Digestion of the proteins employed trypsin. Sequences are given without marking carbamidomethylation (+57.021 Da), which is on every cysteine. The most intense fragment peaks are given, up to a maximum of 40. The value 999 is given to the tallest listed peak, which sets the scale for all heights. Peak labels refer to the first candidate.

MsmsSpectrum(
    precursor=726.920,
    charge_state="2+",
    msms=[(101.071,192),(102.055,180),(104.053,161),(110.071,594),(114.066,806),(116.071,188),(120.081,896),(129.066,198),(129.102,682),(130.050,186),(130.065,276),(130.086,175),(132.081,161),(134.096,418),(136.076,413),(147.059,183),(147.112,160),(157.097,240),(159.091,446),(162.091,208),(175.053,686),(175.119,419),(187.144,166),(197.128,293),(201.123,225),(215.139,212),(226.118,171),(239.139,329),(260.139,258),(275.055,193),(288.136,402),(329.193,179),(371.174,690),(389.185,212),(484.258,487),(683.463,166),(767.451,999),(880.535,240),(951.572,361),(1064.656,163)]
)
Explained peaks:
y1	175.119
y3	329.193
y7	767.451
y8	880.535
y9	951.572
y10	1064.656
b1	175.053
b2	288.136
b3	389.185
b3-H2O	371.174
b4-H2O	484.258
a1	147.059
a2	260.139
M immonium	104.053
Best candidate: (carb)-MITLAIPVNKPGR [80%]
Neutral mass: 1451.825 Da